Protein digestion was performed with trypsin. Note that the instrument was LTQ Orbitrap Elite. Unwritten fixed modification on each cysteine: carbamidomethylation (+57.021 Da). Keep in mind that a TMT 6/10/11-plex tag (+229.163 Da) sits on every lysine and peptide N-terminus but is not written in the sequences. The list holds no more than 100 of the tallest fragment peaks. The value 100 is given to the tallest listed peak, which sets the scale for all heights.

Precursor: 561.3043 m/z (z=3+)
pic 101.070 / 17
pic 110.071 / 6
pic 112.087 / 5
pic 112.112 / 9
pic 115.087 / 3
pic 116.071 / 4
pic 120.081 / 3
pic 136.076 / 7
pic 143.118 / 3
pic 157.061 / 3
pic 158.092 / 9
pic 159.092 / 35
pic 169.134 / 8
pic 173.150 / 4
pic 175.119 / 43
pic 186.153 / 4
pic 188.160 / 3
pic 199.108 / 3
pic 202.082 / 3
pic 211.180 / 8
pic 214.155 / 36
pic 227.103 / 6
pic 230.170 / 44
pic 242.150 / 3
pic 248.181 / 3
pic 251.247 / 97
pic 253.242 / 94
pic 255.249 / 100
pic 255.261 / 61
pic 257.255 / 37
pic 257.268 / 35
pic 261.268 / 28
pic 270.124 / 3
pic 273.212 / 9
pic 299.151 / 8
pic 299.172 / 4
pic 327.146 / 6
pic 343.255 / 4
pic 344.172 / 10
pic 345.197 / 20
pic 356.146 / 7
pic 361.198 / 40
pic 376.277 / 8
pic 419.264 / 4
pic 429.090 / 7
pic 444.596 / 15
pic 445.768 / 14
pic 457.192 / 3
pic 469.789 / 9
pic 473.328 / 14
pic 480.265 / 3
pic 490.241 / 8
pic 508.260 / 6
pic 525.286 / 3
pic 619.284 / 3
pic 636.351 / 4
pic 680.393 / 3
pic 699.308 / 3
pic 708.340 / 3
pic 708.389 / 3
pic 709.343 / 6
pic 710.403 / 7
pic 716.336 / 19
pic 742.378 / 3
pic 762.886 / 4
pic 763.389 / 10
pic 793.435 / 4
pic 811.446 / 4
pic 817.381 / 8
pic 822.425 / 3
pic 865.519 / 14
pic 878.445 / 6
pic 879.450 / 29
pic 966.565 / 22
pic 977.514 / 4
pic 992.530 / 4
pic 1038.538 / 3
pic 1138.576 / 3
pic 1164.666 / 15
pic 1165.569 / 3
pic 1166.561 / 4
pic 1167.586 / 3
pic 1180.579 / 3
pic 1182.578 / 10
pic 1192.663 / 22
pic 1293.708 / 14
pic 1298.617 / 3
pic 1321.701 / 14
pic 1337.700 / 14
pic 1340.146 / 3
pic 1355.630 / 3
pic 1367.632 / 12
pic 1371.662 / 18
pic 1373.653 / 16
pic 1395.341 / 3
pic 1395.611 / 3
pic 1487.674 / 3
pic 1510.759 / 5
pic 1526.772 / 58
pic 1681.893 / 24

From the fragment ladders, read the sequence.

Precursor neutral mass is 1680.891 Da (m/z 561.3043, charge state 3+).

The y series is read from the C-terminus and starts from water plus a proton (19.018):
y1 175.119: +156.101 = R
y2 361.198: +186.079 = W
y3 490.241: +129.043 = E
y4 619.284: +129.043 = E
y5 716.336: +97.052 = P
y6 817.381: +101.045 = T
y8 1337.700: +520.319 = perhaps K(+229.16) + Y (order unknown)
Difference between MH+ and the last y ion: 344.20 = D with the terminal +229.16

Stepping through the b ions from the N-terminus, beginning from a proton (1.007):
b1 345.197: +344.190 = D with the terminal +229.16
b2 508.260: +163.063 = Y
b3 865.519: +357.259 = K(+229.16)
b4 966.565: +101.046 = T
b6 1192.663: +226.098 = perhaps E + P (order unknown)
b7 1321.701: +129.038 = E
Subtract the last b ion from the whole peptide (MH+, less water): 342.19 = perhaps R + W (order unknown)

The matched peptide is DYKTPEEWR, calculated mass 1680.888 Da.

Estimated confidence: 99%
Peak assignments: Imm-R-NH3 (112.087); Imm-Y (136.076); y1-NH3 (158.092); Imm-W (159.092); y1 (175.119); tag ion (230.170); y2-NH3 (344.172); b1 (345.197); internal PEE (356.146); y2 (361.198); internal TPEE (457.192); a2 (480.265); y3 (490.241); b2 (508.260); y4 (619.284); y5-NH3 (699.308); y5 (716.336); y6 (817.381); b3 (865.519); b4 (966.565); a6 (1164.666); b6 (1192.663); a7 (1293.708); b7 (1321.701); y8 (1337.700); precursor (1681.893)